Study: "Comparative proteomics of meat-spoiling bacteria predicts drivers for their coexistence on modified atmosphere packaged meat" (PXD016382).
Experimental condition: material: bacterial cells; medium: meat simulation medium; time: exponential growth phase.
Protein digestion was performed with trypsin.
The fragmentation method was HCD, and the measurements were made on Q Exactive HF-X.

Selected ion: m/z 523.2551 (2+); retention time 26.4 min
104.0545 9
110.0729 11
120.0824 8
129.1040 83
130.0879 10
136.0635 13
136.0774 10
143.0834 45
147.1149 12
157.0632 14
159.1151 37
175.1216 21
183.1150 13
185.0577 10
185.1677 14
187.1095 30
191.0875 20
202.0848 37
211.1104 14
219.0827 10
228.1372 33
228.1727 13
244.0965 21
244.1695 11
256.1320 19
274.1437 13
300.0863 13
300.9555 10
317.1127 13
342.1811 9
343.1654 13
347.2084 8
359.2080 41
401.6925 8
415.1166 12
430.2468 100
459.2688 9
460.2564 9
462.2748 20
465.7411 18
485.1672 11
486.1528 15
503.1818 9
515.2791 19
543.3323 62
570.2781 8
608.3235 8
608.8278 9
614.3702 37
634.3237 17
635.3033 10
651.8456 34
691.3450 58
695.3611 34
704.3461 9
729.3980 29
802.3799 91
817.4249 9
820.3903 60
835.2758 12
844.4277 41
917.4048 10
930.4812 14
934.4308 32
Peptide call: SNDDAIAPSR
Reliability: 99%
Mods: none
Elemental formula: C41H68N14O18
Theoretical neutral mass: 1044.4836 Da
Precursor mass error: +11.5 ppm
Share of listed intensity explained: 33%
Cleavages seen: 7 of 9
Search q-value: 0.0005
Observed mass: 1044.496 Da
Cleavage: one end was not made by the enzyme
Marked peaks: 430.2468 = y4, 543.3323 = y5, 844.4277 = y8, 359.2080 = y3, 202.0848 = b2, 614.3702 = y6, 729.3980 = y7, 175.1216 = y1, 256.1320 = internal APS, 486.1528 = b5-NH3, 317.1127 = b3, 300.0863 = b3-NH3, 415.1166 = b4-NH3, 485.1672 = b5-H2O, 185.0577 = b2-NH3, 503.1818 = b5, 342.1811 = y3-NH3